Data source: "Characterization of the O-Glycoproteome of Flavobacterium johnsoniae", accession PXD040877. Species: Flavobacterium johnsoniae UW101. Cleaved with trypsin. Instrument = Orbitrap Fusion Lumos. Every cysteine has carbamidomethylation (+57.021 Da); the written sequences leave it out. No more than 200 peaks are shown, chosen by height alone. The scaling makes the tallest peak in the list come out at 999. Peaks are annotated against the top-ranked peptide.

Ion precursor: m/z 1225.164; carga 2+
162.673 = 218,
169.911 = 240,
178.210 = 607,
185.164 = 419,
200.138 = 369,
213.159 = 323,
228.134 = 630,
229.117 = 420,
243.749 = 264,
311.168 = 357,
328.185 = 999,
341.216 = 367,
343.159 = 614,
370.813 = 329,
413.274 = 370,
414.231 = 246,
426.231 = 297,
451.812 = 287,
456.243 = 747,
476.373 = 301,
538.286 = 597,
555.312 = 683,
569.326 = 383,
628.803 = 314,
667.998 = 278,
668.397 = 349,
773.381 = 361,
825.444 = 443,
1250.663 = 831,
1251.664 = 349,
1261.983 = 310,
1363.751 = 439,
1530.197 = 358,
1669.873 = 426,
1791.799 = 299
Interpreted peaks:
825.44: y7+
1250.66: y11+
1363.75: y12+ +L
213.16: b2+ +VI
328.19: b3+ +D
555.31: b5+ +LN
668.40: b6+ +I
200.14: y2-H2O+
538.29: b5-NH3+
185.16: a2+
341.22: internal-LNI
343.16: internal-DLN
426.23: internal-PTQV
456.24: internal-IDLN
1251.66: y11+ iso1
Possible sequences: {"VIDLNIIGTM[Oxidation]LPTQVFAELFAK": 0.90}
Modifications: oxidation on M10
Calculated monoisotopic mass: 2448.3338 Da
Backbone bonds with an ion: 7 of 21
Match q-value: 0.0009
From protein: Short-chain dehydrogenase/reductase SDR (Fjoh_4190, A5FC70)
Position in protein: 120-141
Species: Flavobacterium johnsoniae
Measured neutral mass: 2448.313 Da